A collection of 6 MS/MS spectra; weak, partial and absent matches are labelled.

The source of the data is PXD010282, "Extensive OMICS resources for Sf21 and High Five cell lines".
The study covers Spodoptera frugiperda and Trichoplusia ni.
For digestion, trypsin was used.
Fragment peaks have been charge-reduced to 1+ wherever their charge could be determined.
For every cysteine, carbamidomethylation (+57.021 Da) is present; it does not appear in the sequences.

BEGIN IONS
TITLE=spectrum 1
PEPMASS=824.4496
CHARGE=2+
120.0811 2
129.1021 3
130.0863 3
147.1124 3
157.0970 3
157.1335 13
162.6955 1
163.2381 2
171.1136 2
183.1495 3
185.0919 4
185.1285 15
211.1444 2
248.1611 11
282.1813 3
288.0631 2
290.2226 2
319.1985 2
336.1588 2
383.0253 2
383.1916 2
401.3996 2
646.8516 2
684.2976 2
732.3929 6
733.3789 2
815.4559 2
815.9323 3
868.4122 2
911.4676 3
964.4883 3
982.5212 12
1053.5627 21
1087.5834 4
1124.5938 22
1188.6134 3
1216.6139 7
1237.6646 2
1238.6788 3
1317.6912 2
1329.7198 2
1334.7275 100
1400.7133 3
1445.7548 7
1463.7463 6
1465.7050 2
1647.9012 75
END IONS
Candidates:
* ALEPLAAALQSELATK, carrying a sodium ion in place of a proton (+21.982 Da) at an undetermined site | 90%
Species: Trichoplusia ni; Neutral mass: 1646.885 Da
Fragment annotation: 129.10 = y1-H2O, 130.09 = y1-NH3, 147.11 = y1, 157.13 = a2, 183.15 = internal PL-CO, 185.13 = b2, 211.14 = internal PL, 248.16 = y2, 282.18 = internal PLA, 319.20 = y3, 732.39 = y14(2+), 815.46 = precursor-H2O(2+), 815.93 = precursor-NH3(2+), 911.47 = y8, 964.49 = y9-H2O, 982.52 = y9, 1053.56 = y10, 1124.59 = y11, 1216.61 = b12, 1237.66 = y12, 1317.69 = y13-NH3, 1329.72 = b13, 1334.73 = y13, 1400.71 = b14, 1445.75 = y14-H2O, 1463.75 = y14, 1647.90 = precursor

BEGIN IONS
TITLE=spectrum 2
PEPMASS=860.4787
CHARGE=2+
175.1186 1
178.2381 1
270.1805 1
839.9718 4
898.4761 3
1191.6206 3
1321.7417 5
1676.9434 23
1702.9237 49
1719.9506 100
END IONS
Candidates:
* (carb)-LLELGPRPEVAQQAR | 40%
Neutral mass: 1718.943 Da
Fragment annotation: 175.12 = y1, 270.18 = b2, 898.48 = y8, 1191.62 = y11-NH3, 1321.74 = y12, 1719.95 = precursor

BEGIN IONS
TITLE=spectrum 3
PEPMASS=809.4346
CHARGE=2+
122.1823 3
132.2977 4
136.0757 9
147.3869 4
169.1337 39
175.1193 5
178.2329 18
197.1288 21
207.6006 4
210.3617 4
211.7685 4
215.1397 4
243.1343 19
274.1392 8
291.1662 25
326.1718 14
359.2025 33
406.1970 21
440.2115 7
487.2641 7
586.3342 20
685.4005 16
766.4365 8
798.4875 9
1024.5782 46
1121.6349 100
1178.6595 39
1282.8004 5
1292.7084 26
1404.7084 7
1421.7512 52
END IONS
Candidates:
* PVENGPPELVVQPSR | 99%
Species: Trichoplusia ni; Neutral mass: 1616.855 Da
Fragment annotation: 169.13 = a2, 175.12 = y1, 197.13 = b2, 215.14 = internal EL-CO, 243.13 = internal EL, 326.17 = b3, 359.20 = y3, 440.21 = b4, 487.26 = y4, 586.33 = y5, 685.40 = y6, 798.49 = y7, 1024.58 = y9, 1121.63 = y10, 1178.66 = y11, 1292.71 = y12, 1404.71 = y13-NH3, 1421.75 = y13

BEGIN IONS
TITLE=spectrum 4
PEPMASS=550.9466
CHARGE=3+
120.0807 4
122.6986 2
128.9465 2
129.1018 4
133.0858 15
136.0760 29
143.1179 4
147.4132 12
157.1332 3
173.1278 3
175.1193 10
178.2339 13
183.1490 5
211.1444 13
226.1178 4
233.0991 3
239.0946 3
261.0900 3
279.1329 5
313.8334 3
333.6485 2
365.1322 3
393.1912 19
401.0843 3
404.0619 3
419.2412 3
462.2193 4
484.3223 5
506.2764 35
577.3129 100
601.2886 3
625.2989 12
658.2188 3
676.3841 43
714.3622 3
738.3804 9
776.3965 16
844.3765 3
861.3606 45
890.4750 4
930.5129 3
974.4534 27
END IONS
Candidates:
* MEKLEDDIVALMSR isolated at M+1 | 99%
Neutral mass: 1649.818 Da (M+1 peak)
Fragment annotation: 175.12 = y1, 233.10 = a2, 261.09 = b2, 393.19 = y3, 506.28 = y4, 577.31 = y5, 676.38 = y6, 861.36 = b7, 974.45 = b8

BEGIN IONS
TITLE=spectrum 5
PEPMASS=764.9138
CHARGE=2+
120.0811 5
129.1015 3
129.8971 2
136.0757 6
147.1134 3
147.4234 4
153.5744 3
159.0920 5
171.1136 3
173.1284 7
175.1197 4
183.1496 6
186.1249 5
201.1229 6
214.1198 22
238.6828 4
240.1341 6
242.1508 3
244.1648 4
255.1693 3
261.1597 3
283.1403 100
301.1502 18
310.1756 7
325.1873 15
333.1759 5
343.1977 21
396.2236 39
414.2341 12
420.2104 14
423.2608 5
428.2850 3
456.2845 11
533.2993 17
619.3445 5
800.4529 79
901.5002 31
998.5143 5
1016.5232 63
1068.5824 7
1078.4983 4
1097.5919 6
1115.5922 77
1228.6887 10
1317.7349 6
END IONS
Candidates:
* (carb)-GISIVDTPGILSGEK | 85%
Neutral mass: 1527.813 Da
Fragment annotation: 129.10 = y1-H2O, 147.11 = y1, 171.11 = internal GI, 173.13 = internal IS-CO, 186.12 = a2, 201.12 = internal IS, 214.12 = b2, 283.14 = b3-H2O, 301.15 = b3, 333.18 = y3, 343.20 = y7-H2O(2+), 396.22 = b4-H2O, 414.23 = b4, 420.21 = y4, 533.30 = y5, 800.45 = y8, 901.50 = y9, 998.51 = y10-H2O, 1016.52 = y10, 1097.59 = y11-H2O, 1115.59 = y11, 1228.69 = y12

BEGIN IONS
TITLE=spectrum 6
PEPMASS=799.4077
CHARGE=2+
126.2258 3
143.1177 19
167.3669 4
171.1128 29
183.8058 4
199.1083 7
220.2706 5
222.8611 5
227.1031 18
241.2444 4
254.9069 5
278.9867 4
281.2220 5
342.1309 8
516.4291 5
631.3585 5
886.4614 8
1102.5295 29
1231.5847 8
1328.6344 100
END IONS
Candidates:
* AVVPEN(deam)TSPAVQEQK | 85%
Species: Trichoplusia ni; Neutral mass: 1596.801 Da
Fragment annotation: 143.12 = a2, 171.11 = b2, 199.11 = internal PE-CO, 227.10 = internal PE, 342.13 = internal PEN(deam), 886.46 = y8, 1102.53 = y10, 1231.58 = y11, 1328.63 = y12